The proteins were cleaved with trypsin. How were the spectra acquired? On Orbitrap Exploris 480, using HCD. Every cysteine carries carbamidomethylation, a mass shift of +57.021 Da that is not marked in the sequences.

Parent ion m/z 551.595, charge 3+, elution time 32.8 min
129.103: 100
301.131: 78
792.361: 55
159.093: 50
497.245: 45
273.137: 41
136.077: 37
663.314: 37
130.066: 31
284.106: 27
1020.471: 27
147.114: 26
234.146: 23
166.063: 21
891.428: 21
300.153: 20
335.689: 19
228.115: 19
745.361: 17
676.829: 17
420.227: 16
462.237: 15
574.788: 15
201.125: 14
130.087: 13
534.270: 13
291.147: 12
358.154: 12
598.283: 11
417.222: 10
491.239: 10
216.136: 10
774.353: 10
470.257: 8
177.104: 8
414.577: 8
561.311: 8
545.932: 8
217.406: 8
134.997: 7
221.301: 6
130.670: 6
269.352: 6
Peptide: YHGFKEVEENWSK, 99%
Modifications: none
Formula: C76H105N19O23
Calculated monoisotopic mass: 1651.7631 Da
Matched intensity: 72%
Bonds covered: 12 of 12
Observed mass: 1651.763 Da
Residues the ladder does not order: none
Matched peaks:
129.103,y1-H2O+
130.087,y1-NH3+
136.077,immonium Y
147.114,y1+
159.093,immonium W
216.136,y2-H2O+
234.146,y2+
273.137,a2+
301.131,b2+
358.154,b3+
420.227,y3+
462.237,internal GFKE
470.257,internal HGFK
497.245,y12+++
534.270,y4+
574.788,y9++
663.314,y5+
676.829,y11++
745.361,y12++
774.353,y6-H2O+
792.361,y6+
891.428,y7+
1020.471,y8+